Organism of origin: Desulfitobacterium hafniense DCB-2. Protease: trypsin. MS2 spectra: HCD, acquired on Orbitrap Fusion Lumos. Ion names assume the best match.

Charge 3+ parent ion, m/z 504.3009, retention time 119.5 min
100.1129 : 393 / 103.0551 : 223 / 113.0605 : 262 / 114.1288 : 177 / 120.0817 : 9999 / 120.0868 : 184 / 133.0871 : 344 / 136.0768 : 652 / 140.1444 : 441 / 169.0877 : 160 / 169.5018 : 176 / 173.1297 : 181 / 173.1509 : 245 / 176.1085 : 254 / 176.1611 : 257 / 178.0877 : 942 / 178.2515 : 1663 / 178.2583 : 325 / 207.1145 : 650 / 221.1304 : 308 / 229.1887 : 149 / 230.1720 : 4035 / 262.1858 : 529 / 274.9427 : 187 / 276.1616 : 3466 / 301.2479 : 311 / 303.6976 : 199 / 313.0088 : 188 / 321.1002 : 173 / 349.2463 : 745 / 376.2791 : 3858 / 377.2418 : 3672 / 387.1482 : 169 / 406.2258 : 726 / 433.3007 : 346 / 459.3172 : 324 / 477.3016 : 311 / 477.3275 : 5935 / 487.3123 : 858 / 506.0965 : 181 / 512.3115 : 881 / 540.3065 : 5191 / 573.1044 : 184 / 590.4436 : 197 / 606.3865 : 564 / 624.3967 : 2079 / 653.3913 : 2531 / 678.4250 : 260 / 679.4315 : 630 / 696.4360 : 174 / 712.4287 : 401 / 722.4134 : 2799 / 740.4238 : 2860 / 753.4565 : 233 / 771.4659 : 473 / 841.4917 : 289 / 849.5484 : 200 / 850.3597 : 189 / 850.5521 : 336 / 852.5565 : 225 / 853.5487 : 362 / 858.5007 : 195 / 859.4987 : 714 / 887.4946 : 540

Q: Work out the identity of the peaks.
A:
y1: 376.28
y2: 477.33
y3: 624.40
y4: 771.47
y5: 858.50
b1: 377.24
b2: 540.31
b3: 653.39
b4: 740.42
b5: 887.49
y2-H2O: 459.32
y3-H2O: 606.39
y3-H2O++: 303.70
y4-H2O: 753.46
b4-H2O: 722.41
a1: 349.25
a2: 512.31
a4: 712.43
a5: 859.50
immonium F: 120.08
immonium Y: 136.08
cleaved tag: 230.17

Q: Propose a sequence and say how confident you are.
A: [+229.1629]-FYISFFTK[+229.1629] - very strong, 99%